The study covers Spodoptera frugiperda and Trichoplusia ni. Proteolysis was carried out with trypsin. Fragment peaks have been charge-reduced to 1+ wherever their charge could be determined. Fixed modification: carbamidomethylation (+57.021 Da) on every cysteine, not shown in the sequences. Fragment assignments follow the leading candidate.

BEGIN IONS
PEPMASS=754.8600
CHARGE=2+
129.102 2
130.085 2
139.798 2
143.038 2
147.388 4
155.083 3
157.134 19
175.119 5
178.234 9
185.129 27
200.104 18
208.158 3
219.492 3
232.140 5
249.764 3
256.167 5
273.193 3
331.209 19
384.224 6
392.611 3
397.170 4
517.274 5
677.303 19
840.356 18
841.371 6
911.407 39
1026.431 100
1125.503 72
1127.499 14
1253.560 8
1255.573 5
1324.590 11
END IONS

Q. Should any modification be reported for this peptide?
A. The answer is no.

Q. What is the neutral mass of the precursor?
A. With 1.00728 as the proton mass, (m/z − 1.00728) × 2 = 1507.705 Da.

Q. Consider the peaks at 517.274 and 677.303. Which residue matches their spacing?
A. The interval measures 160.029 and matches cysteine (C) with carbamidomethylation, residue mass 160.031.

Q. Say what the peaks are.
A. 175.119 [y1]; 232.140 [y2]; 331.209 [y3]; 517.274 [y5]; 677.303 [y6]; 911.407 [y8]; 1026.431 [y9]; 1125.503 [y10]; 1253.560 [y11]; 1324.590 [y12]; 185.129 [b2]; 256.167 [b3]; 384.224 [b4]; 157.134 [a2]; 200.104 [AQ internal]

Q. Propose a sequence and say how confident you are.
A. ALAQVDAYCADVGR - 99%

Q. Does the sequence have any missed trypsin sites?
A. No missed sites.